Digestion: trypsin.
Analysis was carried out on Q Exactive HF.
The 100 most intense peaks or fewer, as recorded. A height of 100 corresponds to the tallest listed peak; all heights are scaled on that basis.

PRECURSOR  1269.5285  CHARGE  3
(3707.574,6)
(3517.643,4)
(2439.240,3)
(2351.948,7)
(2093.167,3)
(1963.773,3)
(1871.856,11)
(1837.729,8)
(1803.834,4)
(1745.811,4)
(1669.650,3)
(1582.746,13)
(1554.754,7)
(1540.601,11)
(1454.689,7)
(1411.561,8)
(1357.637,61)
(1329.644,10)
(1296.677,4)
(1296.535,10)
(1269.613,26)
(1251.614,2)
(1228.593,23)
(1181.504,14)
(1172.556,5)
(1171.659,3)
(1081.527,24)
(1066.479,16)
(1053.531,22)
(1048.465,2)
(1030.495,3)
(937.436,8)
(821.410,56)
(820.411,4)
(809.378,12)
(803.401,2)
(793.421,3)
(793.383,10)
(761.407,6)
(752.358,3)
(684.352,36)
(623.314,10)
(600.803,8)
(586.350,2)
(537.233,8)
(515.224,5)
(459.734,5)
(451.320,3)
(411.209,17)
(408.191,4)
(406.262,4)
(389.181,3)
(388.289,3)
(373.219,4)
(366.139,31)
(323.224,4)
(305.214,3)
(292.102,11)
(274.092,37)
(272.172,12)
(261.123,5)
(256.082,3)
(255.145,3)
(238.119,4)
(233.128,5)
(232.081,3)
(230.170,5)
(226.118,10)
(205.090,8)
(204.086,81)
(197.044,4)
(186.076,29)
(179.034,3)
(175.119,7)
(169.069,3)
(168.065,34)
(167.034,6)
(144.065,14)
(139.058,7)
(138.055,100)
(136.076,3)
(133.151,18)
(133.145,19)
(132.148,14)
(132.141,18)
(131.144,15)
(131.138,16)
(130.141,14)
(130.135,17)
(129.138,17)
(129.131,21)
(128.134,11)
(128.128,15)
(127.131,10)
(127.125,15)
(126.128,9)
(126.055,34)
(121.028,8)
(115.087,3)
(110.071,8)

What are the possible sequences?
(+304.21)-TYDHPYFEPQYGS(+79.97)PAEEDDDEQGESYTPR
Probability correct: 0.99

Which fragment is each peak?
mz,ion
110.071,imm. H
126.128,reporter
127.125,reporter
127.131,reporter
128.128,reporter
128.134,reporter
129.131,reporter
129.138,reporter
130.135,reporter
130.141,reporter
131.138,reporter
131.144,reporter
132.141,reporter
132.148,reporter
133.145,reporter
133.151,reporter
136.076,imm. Y
175.119,y1
226.118,int PQ
233.128,int PY-CO
255.145,y2-NH3
261.123,int PY
272.172,y2
305.214,intact tag
373.219,y3
389.181,int PQY
406.262,b1
408.191,int PYF
411.209,b4 2+
459.734,b5 2+
537.233,int PYFE
623.314,y5
684.352,b3
752.358,y6
803.401,b4-H2O
809.378,y7
821.410,b4
937.436,y8
1048.465,y9-H2O
1053.531,a6
1066.479,y9
1081.527,b6
1181.504,y10
1228.593,b7
1296.535,y11
1329.644,a8
1357.637,b8
1411.561,y12
1454.689,b9
1540.601,y13
1554.754,a10
1582.746,b10
1669.650,y14
1745.811,b11
1837.729,y16
1871.856,b13-H3PO4
1963.773,y18-H3PO4
2351.948,y21-H3PO4

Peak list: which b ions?
b1, b3, b4, b5, b6, b7, b8, b9, b10 and b11.

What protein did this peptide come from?
MAP kinase-activating death domain protein (Madd, O08873), residues 766 to 794.